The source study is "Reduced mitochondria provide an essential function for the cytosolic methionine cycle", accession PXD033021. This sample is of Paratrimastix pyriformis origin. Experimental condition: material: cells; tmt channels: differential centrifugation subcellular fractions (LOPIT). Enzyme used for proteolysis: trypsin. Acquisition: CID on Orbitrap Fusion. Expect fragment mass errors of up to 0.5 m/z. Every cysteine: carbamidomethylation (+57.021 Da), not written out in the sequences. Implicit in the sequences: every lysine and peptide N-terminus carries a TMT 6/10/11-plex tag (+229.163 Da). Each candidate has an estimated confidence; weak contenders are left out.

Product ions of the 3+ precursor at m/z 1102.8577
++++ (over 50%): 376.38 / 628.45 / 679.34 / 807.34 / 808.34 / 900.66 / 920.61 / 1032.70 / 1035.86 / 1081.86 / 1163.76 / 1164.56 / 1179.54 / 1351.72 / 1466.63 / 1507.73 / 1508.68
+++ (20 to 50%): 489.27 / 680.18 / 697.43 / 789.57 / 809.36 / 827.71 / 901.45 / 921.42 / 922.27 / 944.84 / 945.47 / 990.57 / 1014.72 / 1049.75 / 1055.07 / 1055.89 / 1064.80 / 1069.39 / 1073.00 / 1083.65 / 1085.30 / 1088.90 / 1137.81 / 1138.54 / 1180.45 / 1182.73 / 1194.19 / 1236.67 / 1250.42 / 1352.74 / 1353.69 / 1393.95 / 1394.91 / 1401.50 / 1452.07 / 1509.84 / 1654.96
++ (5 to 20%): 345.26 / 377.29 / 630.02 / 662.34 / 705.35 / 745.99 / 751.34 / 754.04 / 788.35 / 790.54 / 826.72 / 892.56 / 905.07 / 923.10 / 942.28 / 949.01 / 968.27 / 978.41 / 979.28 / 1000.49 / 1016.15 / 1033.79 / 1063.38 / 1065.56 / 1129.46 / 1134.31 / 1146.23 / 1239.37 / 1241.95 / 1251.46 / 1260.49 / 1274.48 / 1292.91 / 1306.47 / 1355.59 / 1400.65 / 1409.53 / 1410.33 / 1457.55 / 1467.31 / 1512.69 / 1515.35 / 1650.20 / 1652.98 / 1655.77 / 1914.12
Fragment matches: 345.26 -> b1, 376.38 -> y1, 377.29 -> y1 M+1, 489.27 -> y2, 628.45 -> b4, 679.34 -> y3, 697.43 -> y10(2+), 788.35 -> b5, 789.57 -> y4-H2O, 790.54 -> y4-H2O M+1, 807.34 -> y4, 808.34 -> y4 M+1, 900.66 -> y14(2+), 905.07 -> b15-H2O(2+), 920.61 -> y5, 921.42 -> y5 M+1, 978.41 -> y16(2+), 1035.86 -> y17(2+), 1049.75 -> y6, 1064.80 -> y18(2+), 1138.54 -> y19(2+), 1163.76 -> y8, 1179.54 -> b8, 1180.45 -> b8 M+1, 1194.19 -> b21(2+), 1236.67 -> b9, 1260.49 -> y21(2+), 1292.91 -> y9, 1351.72 -> b10, 1352.74 -> b10 M+1, 1393.95 -> y10, 1394.91 -> y10 M+1, 1400.65 -> b24-H2O(2+), 1409.53 -> b24(2+), 1466.63 -> b25(2+), 1507.73 -> b12, 1508.68 -> b12 M+1, 1652.98 -> y13, 1654.96 -> b13, 1655.77 -> b13 M+1
Candidate: DIGICDEFGDGVM(+15.99)DGSTEGGEIQW(+3.99)LK
How sure: 0.90
Monoisotopic mass: 3305.5474 Da
Precursor mass error: +1.2 ppm
Cleavages seen: 18 of 25
Organism: Paratrimastix pyriformis
Measured neutral mass: 3305.551 Da
Residues the ladder does not order: I2-I4, D6-E7, G11-V12, D14-S16